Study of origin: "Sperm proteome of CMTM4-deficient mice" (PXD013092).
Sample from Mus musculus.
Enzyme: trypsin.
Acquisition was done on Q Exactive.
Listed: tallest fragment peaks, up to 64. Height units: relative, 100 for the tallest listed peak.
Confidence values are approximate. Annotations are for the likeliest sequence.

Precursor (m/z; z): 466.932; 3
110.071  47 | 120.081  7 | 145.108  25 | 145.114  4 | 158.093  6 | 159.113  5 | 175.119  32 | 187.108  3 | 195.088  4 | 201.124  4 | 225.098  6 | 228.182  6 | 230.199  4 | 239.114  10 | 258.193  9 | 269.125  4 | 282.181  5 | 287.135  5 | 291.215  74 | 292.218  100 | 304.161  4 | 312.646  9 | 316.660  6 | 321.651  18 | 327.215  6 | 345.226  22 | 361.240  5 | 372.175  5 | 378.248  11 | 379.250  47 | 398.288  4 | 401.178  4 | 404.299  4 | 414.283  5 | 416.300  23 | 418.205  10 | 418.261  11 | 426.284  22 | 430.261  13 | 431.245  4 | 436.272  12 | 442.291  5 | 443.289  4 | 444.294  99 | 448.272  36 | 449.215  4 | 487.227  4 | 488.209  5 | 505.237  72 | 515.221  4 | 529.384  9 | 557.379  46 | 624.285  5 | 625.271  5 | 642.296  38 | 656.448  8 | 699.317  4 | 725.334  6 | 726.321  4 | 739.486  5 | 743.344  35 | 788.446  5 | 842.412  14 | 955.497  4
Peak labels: [(175.12, "y1"), (304.16, "y2"), (418.21, "y3"), (505.24, "y4"), (642.30, "y5"), (321.65, "y5^2+"), (743.34, "y6"), (372.18, "y6^2+"), (842.41, "y7"), (955.50, "y8"), (258.19, "b1"), (345.23, "b2"), (444.29, "b3"), (557.38, "b4"), (656.45, "b5"), (158.09, "y1-NH3"), (287.14, "y2-NH3"), (401.18, "y3-NH3"), (487.23, "y4-H2O"), (488.21, "y4-NH3"), (624.29, "y5-H2O"), (625.27, "y5-NH3"), (312.65, "y5-H2O^2+"), (725.33, "y6-H2O"), (726.32, "y6-NH3"), (327.22, "b2-H2O"), (426.28, "b3-H2O"), (739.49, "b6-H2O"), (230.20, "a1"), (416.30, "a3"), (529.38, "a4"), (159.11, "SV-CO internal"), (187.11, "SV internal"), (201.12, "VT internal"), (225.10, "HS internal"), (239.11, "TH internal"), (110.07, "imm. H"), (145.11, "cleaved tag")]
ID: (+144.10)-LSVIVTHSNER
Assignment confidence: 99%
Not ruled out: none
PTMs: an iTRAQ 4-plex tag on the N-terminus
Elemental formula: C57[13C]3H103N18[15N]O19
Matched intensity: 62%
Cleavages seen: 10 of 10
Source protein: BAG family molecular chaperone regulator 1 (Bag1, Q60739)
Species: Mus musculus
Neutral mass: 1397.774 Da